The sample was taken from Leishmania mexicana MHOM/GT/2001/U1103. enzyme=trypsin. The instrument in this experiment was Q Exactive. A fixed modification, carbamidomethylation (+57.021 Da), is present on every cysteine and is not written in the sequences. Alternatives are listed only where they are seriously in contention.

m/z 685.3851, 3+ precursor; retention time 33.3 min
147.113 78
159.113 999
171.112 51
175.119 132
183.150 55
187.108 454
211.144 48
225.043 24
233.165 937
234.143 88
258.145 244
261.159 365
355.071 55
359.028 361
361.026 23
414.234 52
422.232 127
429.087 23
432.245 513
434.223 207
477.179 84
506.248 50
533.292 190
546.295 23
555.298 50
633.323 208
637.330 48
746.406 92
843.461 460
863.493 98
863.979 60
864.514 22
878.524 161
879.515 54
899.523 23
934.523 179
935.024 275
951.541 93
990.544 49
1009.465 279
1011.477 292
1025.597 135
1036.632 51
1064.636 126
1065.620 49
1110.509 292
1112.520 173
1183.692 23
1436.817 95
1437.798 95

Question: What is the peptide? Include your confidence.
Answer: SVAANAARPIIFPLSNPTSK - firm, 99%

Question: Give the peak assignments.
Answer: a(2) at 159.113; internal IF-CO at 233.165; y(4) at 432.245; y(8) at 843.461; b(2) at 187.108; internal IF at 261.159; y(18) 2+ 13C at 935.024; b(3) at 258.145; y(6) at 633.323; y(18) 2+ at 934.523; y(8) 2+ at 422.232; b(11) at 1064.636; y(16) 2+ at 863.493; b(10) at 951.541; y(7) at 746.406; y(2) at 234.143; y(1) at 147.113; internal PI-CO at 183.150; y(4)-H2O at 414.234; a(11) at 1036.632; internal VA at 171.112; y(9) at 990.544; internal PI at 211.144; y(5) at 546.295

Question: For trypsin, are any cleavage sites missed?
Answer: Zero.

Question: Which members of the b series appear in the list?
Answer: b2, b3, b10 and b11.

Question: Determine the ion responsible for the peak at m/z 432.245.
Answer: m/z: 432.245 | Ion: y(4) | Description: the last 4 residues (PTSK), charge 1+

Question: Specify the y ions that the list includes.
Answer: y1, y2, y4, y5, y6, y7, y8, y9, y16 and y18.